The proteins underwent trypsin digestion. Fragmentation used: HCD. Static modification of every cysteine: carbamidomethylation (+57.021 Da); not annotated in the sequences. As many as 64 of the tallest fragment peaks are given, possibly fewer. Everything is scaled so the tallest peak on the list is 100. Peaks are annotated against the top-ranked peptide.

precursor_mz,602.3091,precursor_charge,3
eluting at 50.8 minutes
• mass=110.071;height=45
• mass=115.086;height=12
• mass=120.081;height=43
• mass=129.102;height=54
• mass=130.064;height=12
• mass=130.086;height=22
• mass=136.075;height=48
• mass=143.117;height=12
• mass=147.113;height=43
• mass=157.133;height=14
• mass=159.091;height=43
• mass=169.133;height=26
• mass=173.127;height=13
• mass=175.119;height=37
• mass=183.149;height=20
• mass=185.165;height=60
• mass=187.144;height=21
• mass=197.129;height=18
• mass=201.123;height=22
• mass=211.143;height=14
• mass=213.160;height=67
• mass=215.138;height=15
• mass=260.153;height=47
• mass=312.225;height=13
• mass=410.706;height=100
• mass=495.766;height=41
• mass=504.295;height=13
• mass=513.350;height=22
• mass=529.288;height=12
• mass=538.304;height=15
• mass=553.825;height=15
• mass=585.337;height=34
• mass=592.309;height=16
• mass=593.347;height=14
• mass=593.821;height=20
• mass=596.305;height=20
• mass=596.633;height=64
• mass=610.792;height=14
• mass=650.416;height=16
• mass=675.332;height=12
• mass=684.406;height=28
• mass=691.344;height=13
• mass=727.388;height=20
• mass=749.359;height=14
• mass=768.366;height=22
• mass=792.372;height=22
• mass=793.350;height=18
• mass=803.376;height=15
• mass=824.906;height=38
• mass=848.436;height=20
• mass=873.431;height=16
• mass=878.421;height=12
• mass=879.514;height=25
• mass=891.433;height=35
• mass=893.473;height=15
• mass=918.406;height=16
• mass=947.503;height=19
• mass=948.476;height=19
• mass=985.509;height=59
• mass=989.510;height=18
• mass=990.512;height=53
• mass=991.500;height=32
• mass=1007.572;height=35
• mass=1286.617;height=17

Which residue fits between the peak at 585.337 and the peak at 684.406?
Spacing 99.069 -> valine (V), residue mass 99.068.

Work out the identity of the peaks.
y1 +R 175.119, y4^2+ +RTS 260.153, y6^2+ +WD 410.706, y9^2+ +VWD 610.792, y12^2+ +SVE 768.366, y13^2+ +L 824.906, b5 585.337, b6 +V 684.406, b8 +WD 985.509, b10 +WD 1286.617, y6-NH3 803.376, y7-NH3 918.406, precursor-H2O^3+ 596.305, precursor-NH3^3+ 596.633, W immonium 159.091

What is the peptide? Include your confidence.
RLSVEVWDWDRTSR (high)

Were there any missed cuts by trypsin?
Yes, 2: after R1 and R11.

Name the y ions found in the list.
y1, y4, y6, y9, y12 and y13.

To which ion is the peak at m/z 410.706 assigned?
Peak m/z 410.706 -> y6^2+: the last 6 residues (WDRTSR), charge 2+.